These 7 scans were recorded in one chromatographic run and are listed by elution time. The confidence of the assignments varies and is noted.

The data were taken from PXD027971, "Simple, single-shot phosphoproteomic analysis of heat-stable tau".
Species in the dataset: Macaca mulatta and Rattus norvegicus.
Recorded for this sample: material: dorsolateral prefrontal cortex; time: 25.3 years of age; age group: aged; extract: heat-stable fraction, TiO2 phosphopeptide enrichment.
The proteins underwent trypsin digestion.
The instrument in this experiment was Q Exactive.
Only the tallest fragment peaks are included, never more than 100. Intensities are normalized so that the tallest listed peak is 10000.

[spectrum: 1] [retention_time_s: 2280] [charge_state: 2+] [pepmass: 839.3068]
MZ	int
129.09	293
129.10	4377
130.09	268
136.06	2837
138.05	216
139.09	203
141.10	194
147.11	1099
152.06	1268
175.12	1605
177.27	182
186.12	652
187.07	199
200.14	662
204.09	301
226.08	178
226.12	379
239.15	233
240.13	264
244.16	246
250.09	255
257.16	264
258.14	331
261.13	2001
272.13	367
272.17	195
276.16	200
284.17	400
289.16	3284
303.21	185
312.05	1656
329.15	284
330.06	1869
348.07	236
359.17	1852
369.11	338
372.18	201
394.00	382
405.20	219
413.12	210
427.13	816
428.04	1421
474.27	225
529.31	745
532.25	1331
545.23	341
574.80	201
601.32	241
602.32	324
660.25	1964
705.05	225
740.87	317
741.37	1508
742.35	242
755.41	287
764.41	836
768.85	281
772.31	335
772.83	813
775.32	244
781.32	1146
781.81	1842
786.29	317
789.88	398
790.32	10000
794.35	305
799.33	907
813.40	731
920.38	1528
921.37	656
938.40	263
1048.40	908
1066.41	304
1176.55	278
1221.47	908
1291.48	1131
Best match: RSDGEDGS(+79.97)FDQDNR
Probability correct: 0.90
Competing matches: none
Chemical formula: C61H93N22O32P
Explained intensity: 39%
What each peak is:
175.12: y1
272.13: y2-NH3
289.16: y2
359.17: b3
532.25: y4
545.23: b5
660.25: b6
786.29: b8-H3PO4
790.32: prec-H3PO4^2
920.38: y8-H3PO4
1048.40: b10-H3PO4
1221.47: y11-H3PO4
1291.48: b12-H3PO4

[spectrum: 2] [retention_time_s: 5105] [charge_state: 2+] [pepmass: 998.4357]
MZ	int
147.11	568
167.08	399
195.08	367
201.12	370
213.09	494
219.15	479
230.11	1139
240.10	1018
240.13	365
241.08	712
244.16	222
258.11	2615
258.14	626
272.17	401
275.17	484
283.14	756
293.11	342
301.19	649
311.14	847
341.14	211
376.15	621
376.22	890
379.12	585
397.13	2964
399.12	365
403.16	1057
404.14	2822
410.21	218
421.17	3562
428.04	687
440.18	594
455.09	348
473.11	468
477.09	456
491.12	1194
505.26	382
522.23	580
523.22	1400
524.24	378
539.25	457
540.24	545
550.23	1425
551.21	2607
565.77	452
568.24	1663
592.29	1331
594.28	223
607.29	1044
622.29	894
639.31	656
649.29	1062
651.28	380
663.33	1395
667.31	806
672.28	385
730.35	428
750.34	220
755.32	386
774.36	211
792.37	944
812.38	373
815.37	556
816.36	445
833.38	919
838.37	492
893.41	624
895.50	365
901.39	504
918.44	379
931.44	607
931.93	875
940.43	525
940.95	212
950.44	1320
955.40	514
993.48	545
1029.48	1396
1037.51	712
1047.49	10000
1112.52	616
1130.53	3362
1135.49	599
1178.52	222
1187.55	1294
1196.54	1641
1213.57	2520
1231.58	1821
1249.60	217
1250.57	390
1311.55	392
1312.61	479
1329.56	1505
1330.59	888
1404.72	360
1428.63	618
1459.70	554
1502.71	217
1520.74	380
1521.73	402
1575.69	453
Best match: QEYFVTT(+79.97)PGTEASETQK
Probability correct: 0.99
Competing matches: none
Chemical formula: C83H127N20O35P
Explained intensity: 60%
What each peak is:
147.11: y1
201.12: int(VT)
230.11: a2
240.10: b2-H2O
241.08: b2-NH3
258.11: b2
258.14: y2-NH3
275.17: y2
283.14: int(YF-CO)
293.11: int(EY)
311.14: int(YF)
376.22: y3
403.16: b3-H2O
404.14: b3-NH3
410.21: int(YFV)
421.17: b3
440.18: int(EYF)
505.26: y4
539.25: int(EYFV)
540.24: a4
550.23: b4-H2O
551.21: b4-NH3
565.77: y11-H3PO4^2
568.24: b4
592.29: y5
639.31: a5
649.29: b5-H2O
663.33: y6
667.31: b5
750.34: b6-H2O
774.36: y7-H2O
792.37: y7
893.41: y8
950.44: y9
1029.48: y10-H2O
1047.49: y10
1130.53: y11-H3PO4
1231.58: y12-H3PO4
1311.55: y12-H2O
1329.56: y12
1428.63: y13
1575.69: y14

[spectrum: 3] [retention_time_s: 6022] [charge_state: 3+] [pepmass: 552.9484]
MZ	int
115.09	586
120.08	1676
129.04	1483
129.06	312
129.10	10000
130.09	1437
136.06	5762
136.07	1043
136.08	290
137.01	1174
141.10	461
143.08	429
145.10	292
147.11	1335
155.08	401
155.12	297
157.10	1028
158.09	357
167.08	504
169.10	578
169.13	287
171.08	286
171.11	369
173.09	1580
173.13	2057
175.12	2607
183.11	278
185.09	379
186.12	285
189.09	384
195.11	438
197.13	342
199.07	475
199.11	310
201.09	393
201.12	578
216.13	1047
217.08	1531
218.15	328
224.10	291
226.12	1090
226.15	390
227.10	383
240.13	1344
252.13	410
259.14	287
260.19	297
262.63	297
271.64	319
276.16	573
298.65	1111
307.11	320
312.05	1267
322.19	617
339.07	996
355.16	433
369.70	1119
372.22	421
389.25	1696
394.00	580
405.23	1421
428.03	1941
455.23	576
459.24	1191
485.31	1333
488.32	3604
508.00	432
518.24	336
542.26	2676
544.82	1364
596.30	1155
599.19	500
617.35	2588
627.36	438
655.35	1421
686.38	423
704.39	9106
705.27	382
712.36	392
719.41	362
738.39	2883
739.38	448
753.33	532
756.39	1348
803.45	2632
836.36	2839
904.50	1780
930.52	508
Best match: RTQS(+79.97)SLTVSEVLTR
Probability correct: 0.55
Competing matches: RTQSS(+79.97)LTVSEVLTR 0.25; RT(+79.97)QSSLTVSEVLTR 0.15
Same sequence; the site is what is uncertain.
What each peak is (first sequence):
158.09: y1-NH3
175.12: y1
186.12: y3-H2O^2
259.14: y2-NH3
271.64: b5-H3PO4^2
276.16: y2
372.22: y3-NH3
389.25: y3
455.23: b4-H3PO4
488.32: y4
542.26: b5-H3PO4
617.35: y5
655.35: b6-H3PO4
686.38: y6-H2O
704.39: y6
753.33: b6
756.39: b7-H3PO4
803.45: y7
836.36: b7-H2O
904.50: y8

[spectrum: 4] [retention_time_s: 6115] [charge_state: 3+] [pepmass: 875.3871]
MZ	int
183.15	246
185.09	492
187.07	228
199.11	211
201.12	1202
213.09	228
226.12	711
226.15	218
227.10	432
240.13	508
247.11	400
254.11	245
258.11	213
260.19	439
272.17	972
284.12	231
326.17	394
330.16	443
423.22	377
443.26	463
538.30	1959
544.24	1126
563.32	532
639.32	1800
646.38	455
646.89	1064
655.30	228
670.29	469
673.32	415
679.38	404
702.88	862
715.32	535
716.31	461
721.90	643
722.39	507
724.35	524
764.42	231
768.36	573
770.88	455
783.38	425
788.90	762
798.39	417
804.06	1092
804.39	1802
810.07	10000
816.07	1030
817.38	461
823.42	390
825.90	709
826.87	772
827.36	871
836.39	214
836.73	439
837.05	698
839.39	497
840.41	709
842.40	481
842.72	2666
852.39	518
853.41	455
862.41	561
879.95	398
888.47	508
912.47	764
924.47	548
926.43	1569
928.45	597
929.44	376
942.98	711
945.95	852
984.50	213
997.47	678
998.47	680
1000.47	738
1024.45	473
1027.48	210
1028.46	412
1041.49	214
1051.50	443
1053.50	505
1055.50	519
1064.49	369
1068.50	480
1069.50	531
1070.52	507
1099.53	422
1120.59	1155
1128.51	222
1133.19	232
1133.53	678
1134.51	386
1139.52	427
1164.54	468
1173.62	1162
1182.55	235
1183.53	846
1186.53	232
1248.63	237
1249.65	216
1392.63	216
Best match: GNRTDGS(+79.97)IS(+79.97)GDRQPVTVADYISR
Probability correct: 0.95
Competing matches: none
Chemical formula: C101H168N34O44P2
Explained intensity: 18%
What each peak is:
538.30: y4
544.24: b5
670.29: b7-H3PO4
702.88: y12^2
724.35: y6
783.38: b8-H3PO4
788.90: y14^2
823.42: y7
842.72: prec-H3PO4^3
852.39: b16-H3PO4^2
879.95: y16-H3PO4^2
924.47: y8
1120.59: y10
1248.63: y11

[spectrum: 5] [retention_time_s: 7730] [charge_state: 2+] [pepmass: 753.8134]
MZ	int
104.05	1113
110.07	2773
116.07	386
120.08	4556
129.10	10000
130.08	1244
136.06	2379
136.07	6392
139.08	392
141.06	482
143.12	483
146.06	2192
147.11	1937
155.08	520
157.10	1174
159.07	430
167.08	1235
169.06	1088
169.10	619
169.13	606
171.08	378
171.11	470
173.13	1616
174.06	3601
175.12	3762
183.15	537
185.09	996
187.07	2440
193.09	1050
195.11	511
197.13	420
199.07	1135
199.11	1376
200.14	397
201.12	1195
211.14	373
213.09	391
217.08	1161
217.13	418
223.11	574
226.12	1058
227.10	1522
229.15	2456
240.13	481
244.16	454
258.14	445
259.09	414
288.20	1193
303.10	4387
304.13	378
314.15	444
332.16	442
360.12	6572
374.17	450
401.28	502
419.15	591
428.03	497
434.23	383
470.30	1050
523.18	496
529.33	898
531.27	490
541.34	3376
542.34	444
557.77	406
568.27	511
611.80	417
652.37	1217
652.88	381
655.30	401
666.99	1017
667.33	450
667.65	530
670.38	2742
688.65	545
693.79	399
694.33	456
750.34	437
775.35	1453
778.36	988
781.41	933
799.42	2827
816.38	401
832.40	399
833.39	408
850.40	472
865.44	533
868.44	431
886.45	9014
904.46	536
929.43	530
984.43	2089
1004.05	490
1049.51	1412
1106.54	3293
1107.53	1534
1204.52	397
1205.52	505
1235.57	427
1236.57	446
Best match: (+42.01)-MEGYSEEAS(+79.97)LLR
Probability correct: 0.99
Competing matches: none
Chemical formula: C60H96N15O26PS
Explained intensity: 49%
What each peak is:
104.05: M immonium
136.07: Y immonium
146.06: a1
159.07: int(EG-CO)
169.06: int(EG-H2O)
174.06: b1
175.12: y1
187.07: int(EG)
199.07: int(SE-H2O)
217.08: int(SE)
259.09: int(EE)
288.20: y2
303.10: b2
360.12: b3
401.28: y3
470.30: y4-H3PO4
523.18: b4
541.34: y5-H3PO4
670.38: y6-H3PO4
750.34: y6-H2O
799.42: y7-H3PO4
886.45: y8-H3PO4
984.43: y8
1049.51: y9-H3PO4
1106.54: y10-H3PO4
1204.52: y10
1205.52: y10 isotope

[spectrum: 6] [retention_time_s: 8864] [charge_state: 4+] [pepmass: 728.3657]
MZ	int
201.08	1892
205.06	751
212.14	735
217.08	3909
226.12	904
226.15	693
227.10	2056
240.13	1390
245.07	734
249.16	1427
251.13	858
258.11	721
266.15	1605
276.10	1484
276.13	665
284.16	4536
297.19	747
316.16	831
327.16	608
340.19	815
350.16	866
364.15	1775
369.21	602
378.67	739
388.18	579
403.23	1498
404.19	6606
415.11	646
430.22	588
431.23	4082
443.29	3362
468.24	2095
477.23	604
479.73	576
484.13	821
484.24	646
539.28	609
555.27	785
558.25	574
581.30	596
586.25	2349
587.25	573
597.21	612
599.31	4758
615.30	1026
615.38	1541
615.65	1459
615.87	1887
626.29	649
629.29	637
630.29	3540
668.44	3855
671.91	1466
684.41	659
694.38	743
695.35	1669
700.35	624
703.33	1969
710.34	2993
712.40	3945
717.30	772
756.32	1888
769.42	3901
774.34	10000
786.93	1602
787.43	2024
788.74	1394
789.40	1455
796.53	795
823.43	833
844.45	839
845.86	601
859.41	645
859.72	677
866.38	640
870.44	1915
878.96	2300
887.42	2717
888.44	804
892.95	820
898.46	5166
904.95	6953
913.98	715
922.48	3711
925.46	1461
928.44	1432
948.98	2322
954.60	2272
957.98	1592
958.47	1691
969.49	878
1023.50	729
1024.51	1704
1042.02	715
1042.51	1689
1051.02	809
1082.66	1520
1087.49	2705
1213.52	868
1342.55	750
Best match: SPVFPALGEASS(+79.97)DDDLFQSAKPKPAKK
Probability correct: 0.90
Competing matches: SPVFPALGEAS(+79.97)SDDDLFQSAKPKPAKK 0.05
Same sequence; the site is what is uncertain.
Chemical formula: C127H201N32O44P
Explained intensity: 38%
What each peak is (first sequence):
258.11: int(GEA)
266.15: b3-H2O
284.16: b3
297.19: int(AKP)
316.16: int(FPA)
403.23: a4
431.23: b4
443.29: y4
468.24: int(PALGE)
539.28: int(PALGEA)
581.30: b6-H2O
599.31: b6
615.38: y11^2
668.44: y6
671.91: y12^2
694.38: b7-H2O
712.40: b7
769.42: b8
786.93: y14^2
787.43: y14^2 isotope
796.53: y7
844.45: y15^2
878.96: y16-H3PO4^2
898.46: b9
922.48: y17-H3PO4^2
954.60: y9
957.98: y18-H3PO4^2
969.49: b10
1051.02: y20-H3PO4^2
1082.66: y10

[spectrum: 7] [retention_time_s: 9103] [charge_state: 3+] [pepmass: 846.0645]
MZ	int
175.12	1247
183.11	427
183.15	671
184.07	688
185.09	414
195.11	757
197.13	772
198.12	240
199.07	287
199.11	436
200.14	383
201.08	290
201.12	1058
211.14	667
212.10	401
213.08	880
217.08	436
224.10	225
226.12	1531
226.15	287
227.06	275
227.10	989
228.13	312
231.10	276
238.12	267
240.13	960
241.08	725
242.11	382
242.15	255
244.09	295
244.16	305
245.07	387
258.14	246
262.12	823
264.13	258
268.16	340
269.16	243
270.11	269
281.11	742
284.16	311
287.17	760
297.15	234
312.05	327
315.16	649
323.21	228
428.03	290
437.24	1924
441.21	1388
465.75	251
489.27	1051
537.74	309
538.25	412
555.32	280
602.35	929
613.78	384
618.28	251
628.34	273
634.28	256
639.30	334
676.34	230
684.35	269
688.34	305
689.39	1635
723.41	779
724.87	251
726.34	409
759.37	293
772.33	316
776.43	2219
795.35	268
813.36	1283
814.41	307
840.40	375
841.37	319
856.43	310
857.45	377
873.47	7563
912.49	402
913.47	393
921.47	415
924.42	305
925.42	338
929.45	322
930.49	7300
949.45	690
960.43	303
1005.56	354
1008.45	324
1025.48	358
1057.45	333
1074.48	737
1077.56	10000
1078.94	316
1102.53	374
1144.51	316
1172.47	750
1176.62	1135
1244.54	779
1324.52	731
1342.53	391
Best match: GSGLGS(+79.97)PTSSFNSTVFGPSSLNSLR
Probability correct: 0.85
Competing matches: none
Chemical formula: C105H167N30O41P
Explained intensity: 66%
What each peak is:
175.12: y1
183.11: int(TV-H2O)
184.07: b3-H2O
185.09: int(PS)
199.11: int(PT)
200.14: int(LN-CO)
201.12: int(TV)
224.10: int(GPS-H2O)
228.13: int(LN)
240.13: int(SGL-H2O)
242.11: int(GPS)
258.14: int(SGL)
262.12: int(FN)
287.17: a4
297.15: b4-H2O
315.16: b4
437.24: y8^2
441.21: b6-H3PO4
465.75: y9^2
489.27: y4
538.25: b7-H3PO4
602.35: y5
634.28: int(PTSSFN)
639.30: b8-H3PO4
689.39: y6
726.34: b9-H3PO4
776.43: y7
813.36: b10-H3PO4
856.43: y8-NH3
873.47: y8
912.49: y9-H2O
913.47: y9-NH3
930.49: y9
960.43: b11-H3PO4
1074.48: b12-H3PO4
1077.56: y10
1172.47: b12
1176.62: y11
1342.53: b14-H2O